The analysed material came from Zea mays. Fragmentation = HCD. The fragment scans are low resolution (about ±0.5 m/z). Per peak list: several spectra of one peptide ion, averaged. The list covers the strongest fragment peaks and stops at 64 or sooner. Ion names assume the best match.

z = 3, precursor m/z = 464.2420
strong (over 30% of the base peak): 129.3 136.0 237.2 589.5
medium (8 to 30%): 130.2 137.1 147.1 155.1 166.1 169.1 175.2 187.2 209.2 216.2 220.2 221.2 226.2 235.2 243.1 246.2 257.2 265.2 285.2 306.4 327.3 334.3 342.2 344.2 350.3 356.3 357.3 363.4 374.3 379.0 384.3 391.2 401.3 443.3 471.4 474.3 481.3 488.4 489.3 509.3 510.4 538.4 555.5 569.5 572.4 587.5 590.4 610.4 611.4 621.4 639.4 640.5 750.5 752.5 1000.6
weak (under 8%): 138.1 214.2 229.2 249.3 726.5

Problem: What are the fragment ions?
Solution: 129.3 y1-H2O | 136.0 imm(Y) | 147.1 y1 | 155.1 b2 | 226.2 a3 | 229.2 y2-NH3 | 246.2 y2 | 356.3 y3-H2O | 357.3 y3-NH3 | 374.3 y3 | 391.2 b4 | 443.3 b8-H2O^2+ | 471.4 y4-NH3 | 488.4 y4 | 489.3 y4 isotope | 509.3 b9^2+ | 538.4 b5 | 569.5 y9^2+ | 572.4 y5-NH3 | 589.5 y5 | 590.4 y5 isotope | 621.4 b6-H2O | 639.4 b6 | 752.5 y6 | 1000.6 y8

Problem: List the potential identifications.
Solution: GPVHFTYTNQVK 99%

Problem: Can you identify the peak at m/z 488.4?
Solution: Peak at m/z 488.4, assigned y4: the last 4 residues (NQVK), charge 1+.

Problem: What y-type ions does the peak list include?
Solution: y1, y2, y3, y4, y5, y6, y8 and y9.

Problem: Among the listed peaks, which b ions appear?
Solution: b2, b4, b5, b6 and b9.